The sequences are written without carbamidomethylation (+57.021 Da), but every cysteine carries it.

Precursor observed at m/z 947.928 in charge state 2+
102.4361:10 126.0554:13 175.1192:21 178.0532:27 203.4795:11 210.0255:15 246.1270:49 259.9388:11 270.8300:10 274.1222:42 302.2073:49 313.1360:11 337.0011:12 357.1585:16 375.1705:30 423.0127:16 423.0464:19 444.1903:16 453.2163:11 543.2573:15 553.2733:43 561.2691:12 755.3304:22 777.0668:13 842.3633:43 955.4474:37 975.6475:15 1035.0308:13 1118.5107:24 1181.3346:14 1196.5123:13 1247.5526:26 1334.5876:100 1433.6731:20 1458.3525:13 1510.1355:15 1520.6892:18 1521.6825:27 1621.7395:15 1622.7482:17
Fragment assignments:
mz,ion
175.1192,y1
553.2733,y5
755.3304,y7
842.3633,y8
955.4474,y9
1118.5107,y10
1247.5526,y11
1334.5876,y12
1520.6892,y14
1621.7395,y15
274.1222,b2
375.1705,b3
561.2691,b5
357.1585,b3-H2O
444.1903,b4-H2O
543.2573,b5-H2O
246.1270,a2
1521.6825,y14 isotope
1622.7482,y15 isotope
Peptide matches:
1. CLTSVSEYISSDGSYAR - very high
Modified residues: only the fixed ones
Elemental formula: C79H123N21O31S
Intensity explained: 63%
Bonds covered: 10 of 16
Organism: Homo sapiens
Stretches of unproven order: C1-L2, S4-V5, S11-D12, G13-A16

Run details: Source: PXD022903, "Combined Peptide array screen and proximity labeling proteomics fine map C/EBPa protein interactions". The biological source of the sample is Homo sapiens. Experimental condition: strain: NB4; material: cells; extract: neutravidin pulldown of biotinylated proteins; method: BioID, label-free DDA, Q Exactive HF-X. The protease used was trypsin. The peptide ions were fragmented by HCD.